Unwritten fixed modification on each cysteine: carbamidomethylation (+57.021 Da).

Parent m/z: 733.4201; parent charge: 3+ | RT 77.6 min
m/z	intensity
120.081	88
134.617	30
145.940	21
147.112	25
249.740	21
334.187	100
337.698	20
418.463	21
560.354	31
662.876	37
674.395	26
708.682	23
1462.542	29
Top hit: [Delta:H(2)C(2)]-VAHILNISPPLNLNPVWFK (prob. 0.40)
Marked peaks: y1 147.112, y11++ 662.876, b3 334.187, b5 560.354, b6 674.395, b6++ 337.698, imm(F) 120.081

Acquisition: The sample was sourced from Homo sapiens. The study asks whether proteolytic degradation of podocyte cytoskeletal proteins in kidneys donated after brain death relates to post-transplant graft dysfunction. Pooled donor kidney biopsies from suboptimal and good outcome groups were separated by SDS-PAGE, and gel lanes were cut into slices for protein topography and migration analysis (PROTOMAP). Each pool was run in two aliquot lanes. Conditions of this sample: run type: fraction series; material: kidney cortex biopsy, pooled; fraction: gel slice 14. Proteins were cut into peptides with trypsin. Spectrometer: Q Exactive HF.